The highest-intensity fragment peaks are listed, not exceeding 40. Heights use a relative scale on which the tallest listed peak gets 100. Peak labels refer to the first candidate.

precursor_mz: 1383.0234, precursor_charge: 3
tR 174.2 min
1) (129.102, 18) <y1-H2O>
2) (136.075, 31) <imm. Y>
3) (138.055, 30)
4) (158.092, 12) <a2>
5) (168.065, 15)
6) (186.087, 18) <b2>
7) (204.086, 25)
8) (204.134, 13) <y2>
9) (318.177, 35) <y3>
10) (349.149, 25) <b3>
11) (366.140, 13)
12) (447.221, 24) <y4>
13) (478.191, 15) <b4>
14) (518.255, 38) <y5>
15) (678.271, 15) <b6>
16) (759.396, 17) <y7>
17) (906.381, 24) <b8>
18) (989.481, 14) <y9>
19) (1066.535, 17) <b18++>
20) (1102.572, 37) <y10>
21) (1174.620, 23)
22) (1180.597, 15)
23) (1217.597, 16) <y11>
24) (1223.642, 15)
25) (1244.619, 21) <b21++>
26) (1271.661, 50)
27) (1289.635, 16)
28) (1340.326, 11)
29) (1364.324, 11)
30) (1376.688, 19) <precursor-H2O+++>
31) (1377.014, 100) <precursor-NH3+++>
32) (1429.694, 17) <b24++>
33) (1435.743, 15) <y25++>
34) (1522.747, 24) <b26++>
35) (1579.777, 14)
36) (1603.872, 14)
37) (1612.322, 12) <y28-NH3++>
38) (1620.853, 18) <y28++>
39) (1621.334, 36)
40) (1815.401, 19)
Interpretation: NAYEEALDQLETVKRENKNLEQEIADLTEQIAENGK with an M+1 precursor
Probability correct: 90%
Mods: none; Theoretical neutral mass: 4145.0400 Da; Explained intensity: 66%; Bond coverage: 17 of 35; Protein match: Myosin-3 (MYH3, P11055); Order not shown by the fragments: N1-A2, E5-A6, L7-D8, Q9-E11, T12-K18, N19-E21, Q22-I24, T28-E29, Q30-I31, G35-K36

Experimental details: The specimen is from Homo sapiens. Proteins were subjected to digestion with trypsin. Fragmentation | HCD.